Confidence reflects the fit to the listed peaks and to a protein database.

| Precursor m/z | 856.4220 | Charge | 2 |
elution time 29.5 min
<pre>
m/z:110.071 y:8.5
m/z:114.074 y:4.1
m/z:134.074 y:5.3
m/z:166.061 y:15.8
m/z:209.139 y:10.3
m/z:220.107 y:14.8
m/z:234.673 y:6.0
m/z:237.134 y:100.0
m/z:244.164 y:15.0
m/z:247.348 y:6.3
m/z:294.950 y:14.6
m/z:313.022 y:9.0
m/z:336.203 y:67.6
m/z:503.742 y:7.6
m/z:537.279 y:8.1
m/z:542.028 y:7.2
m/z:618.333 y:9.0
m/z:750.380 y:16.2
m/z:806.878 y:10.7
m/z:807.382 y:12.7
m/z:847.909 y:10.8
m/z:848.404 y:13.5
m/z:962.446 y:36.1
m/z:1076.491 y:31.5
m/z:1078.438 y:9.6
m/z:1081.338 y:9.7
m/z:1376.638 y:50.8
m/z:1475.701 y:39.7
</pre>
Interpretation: VHVNSVNPNYTGGEPK, very likely, 90%
Mods: none; Formula: C74H114N22O25; Taxon: Homo sapiens; Residues the ladder does not order: N4-S5, P8-E14, P15-K16
Ions assigned: {"b2": 237.134, "b3": 336.203, "y13": 1376.638, "y14": 1475.701, "y9": 962.446, "y10": 1076.491, "b7": 750.380, "y2": 244.164, "p-NH3(2+) M+1": 848.404, "y15(2+) M+1": 807.382, "p-NH3(2+)": 847.909, "y15(2+)": 806.878, "a2": 209.139, "b6-H2O": 618.333, "Imm-H": 110.071, "b5": 537.279}

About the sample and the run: Taxonomy: Homo sapiens. Digestion enzyme: trypsin. Precursors were fragmented using HCD.